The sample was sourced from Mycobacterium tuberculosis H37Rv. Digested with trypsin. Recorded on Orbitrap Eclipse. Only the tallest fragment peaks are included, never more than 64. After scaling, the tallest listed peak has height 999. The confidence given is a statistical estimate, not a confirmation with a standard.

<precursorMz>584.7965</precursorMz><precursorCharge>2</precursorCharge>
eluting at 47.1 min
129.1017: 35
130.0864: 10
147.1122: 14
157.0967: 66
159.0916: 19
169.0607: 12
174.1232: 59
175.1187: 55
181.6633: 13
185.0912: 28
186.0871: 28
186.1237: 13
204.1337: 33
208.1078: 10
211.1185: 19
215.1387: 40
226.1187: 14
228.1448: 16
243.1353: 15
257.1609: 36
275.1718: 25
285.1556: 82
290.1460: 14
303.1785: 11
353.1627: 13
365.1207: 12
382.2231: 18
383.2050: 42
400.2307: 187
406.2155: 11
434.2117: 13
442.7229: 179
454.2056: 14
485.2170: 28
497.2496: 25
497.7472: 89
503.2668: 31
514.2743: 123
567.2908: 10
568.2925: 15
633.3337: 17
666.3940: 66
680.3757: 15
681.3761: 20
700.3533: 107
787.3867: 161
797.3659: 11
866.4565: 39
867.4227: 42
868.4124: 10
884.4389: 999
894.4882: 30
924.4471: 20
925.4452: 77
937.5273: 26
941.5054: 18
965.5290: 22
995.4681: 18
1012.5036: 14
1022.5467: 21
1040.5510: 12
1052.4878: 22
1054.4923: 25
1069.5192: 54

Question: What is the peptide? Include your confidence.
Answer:
1. VGQPSWNPQR (confidence 99%)

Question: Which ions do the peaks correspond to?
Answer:
- 129.1017: a2+
- 157.0967: b2+
- 159.0916: immonium W
- 175.1187: y1+
- 185.0912: internal-PS
- 186.0871: internal-GQ
- 226.1187: internal-QP
- 257.1609: a3+
- 285.1556: b3+
- 303.1785: y2+
- 382.2231: y3-H2O+
- 383.2050: y3-NH3+
- 400.2307: y3+
- 434.2117: y7-NH3++
- 442.7229: y7++
- 485.2170: internal-PSWN
- 497.2496: y4-NH3+
- 497.7472: y8-H2O++
- 514.2743: y4+
- 700.3533: y5+
- 787.3867: y6+
- 884.4389: y7+
- 995.4681: y8-NH3+
- 1012.5036: y8+
- 1052.4878: y9-NH3+
- 1069.5192: y9+
Likely also present: ARPVLEPMAGK (2+), giving y1+ 147.1122, y2+ 204.1337, b2+ 228.1448, y3+ 275.1718, y4+ 406.2155, y5+ 503.2668, b6+ 666.3940, b8+ 894.4882, b9+ 965.5290, b10+ 1022.5467